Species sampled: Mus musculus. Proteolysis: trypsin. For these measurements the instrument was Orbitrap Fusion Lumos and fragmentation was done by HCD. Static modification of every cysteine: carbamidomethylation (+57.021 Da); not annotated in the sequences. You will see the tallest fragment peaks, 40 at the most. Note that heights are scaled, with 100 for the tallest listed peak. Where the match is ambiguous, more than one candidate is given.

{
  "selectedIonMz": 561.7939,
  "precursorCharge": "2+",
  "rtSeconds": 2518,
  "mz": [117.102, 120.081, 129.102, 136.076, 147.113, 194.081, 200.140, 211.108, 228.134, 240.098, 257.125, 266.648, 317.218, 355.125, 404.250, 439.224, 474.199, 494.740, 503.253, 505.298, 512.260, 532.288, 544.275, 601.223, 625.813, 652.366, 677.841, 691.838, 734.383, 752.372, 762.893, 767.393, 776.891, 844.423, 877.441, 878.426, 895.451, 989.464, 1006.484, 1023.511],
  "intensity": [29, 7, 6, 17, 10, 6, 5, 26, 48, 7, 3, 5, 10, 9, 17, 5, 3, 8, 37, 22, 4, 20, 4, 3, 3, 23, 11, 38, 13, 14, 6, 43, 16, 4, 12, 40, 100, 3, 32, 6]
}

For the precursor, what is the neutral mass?
1121.573 Da, which is the difference m/z − 1.00728 multiplied by 2.

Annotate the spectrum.
147.113 → y1
317.218 → y3
404.250 → y4
505.298 → y5
652.366 → y6
767.393 → y7
895.451 → y8
1023.511 → y9
512.260 → y9++
228.134 → b2
129.102 → y1-H2O
877.441 → y8-H2O
878.426 → y8-NH3
439.224 → y8-H2O++
1006.484 → y9-NH3
503.253 → y9-H2O++
211.108 → b2-NH3
200.140 → a2
257.125 → int QQ
120.081 → immonium F

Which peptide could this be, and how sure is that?
VQQDFTSGLK 99%

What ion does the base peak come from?
That's y8 at m/z 895.451, in other words the last 8 residues (QDFTSGLK), charge 1+.